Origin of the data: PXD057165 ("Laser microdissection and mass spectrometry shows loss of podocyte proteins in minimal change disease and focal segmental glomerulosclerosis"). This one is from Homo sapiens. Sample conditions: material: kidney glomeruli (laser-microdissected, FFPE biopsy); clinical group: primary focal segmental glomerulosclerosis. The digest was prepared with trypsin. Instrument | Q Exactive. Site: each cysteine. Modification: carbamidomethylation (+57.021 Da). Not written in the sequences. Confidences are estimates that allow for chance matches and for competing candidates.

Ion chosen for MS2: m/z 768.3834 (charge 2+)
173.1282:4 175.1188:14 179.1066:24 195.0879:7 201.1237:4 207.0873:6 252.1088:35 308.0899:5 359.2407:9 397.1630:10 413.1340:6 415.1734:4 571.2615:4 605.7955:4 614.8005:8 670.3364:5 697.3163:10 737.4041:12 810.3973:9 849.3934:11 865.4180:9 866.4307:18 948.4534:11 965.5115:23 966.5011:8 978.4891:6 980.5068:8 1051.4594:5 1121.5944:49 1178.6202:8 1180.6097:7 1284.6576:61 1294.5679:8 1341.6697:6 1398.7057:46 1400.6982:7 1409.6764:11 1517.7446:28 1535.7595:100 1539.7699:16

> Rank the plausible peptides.
HNYGVVESFTVQR - 99%

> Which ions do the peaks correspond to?
p	1535.7595
y11	1284.6576
y10	1121.5944
y12	1398.7057
b2	252.1088
y8	965.5115
y7	866.4307
y1	175.1188
y6	737.4041
b3-H2O	397.1630
b6	670.3364
int. TV	201.1237
b5	571.2615
b3	415.1734
int. TV-CO	173.1282